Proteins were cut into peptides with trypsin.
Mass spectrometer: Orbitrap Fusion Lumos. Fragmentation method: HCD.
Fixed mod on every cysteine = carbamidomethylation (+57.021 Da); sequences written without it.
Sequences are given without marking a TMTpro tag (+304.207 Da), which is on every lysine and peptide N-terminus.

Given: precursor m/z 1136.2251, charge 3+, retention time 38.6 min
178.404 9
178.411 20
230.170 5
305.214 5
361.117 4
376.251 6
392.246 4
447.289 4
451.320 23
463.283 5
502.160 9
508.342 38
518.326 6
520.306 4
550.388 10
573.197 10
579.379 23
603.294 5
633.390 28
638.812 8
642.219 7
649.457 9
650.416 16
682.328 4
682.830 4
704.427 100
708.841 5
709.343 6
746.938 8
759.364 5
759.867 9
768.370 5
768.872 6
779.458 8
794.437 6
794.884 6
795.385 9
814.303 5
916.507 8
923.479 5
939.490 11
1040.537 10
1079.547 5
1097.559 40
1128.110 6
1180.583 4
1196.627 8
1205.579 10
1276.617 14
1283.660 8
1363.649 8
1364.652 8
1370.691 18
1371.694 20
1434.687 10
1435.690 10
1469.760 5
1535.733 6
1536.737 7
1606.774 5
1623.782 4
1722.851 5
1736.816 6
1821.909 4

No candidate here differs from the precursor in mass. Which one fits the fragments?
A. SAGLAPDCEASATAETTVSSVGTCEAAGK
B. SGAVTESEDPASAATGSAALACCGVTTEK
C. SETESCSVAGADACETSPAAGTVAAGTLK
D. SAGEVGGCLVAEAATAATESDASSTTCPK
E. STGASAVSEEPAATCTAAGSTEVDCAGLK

A, sequence SAGLAPDCEASATAETTVSSVGTCEAAGK. The matched b and y ions number 24 for A, 5 for B, 2 for C, 4 for D and 2 for E.

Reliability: 99%
Assignments: {"305.214": "cleaved tag", "361.117": "int(CEA)", "392.246": "b1", "451.320": "y1", "463.283": "b2", "502.160": "int(PDCE)", "508.342": "y2", "520.306": "b3", "573.197": "int(PDCEA)", "579.379": "y3", "633.390": "b4", "650.416": "y4", "704.427": "b5", "779.458": "y5", "916.507": "b7", "939.490": "y6", "1040.537": "y7", "1079.547": "y8-H2O", "1097.559": "y8", "1196.627": "y9", "1205.579": "b9", "1276.617": "b10", "1283.660": "y10", "1363.649": "b11", "1364.652": "b11 isotope", "1370.691": "y11", "1371.694": "y11 isotope", "1434.687": "b12", "1435.690": "b12 isotope", "1469.760": "y12", "1535.733": "b13", "1536.737": "b13 isotope", "1606.774": "b14"}
Likely co-fragmented peptide: AAAFEEQENETVVVK (2+, m/z 1136.62): b2 447.289, b3 518.326, y2 550.388, y3 649.457, b5 794.437, b6 923.479, b8 1180.583, b12 1623.782, b13 1722.851, b14 1821.909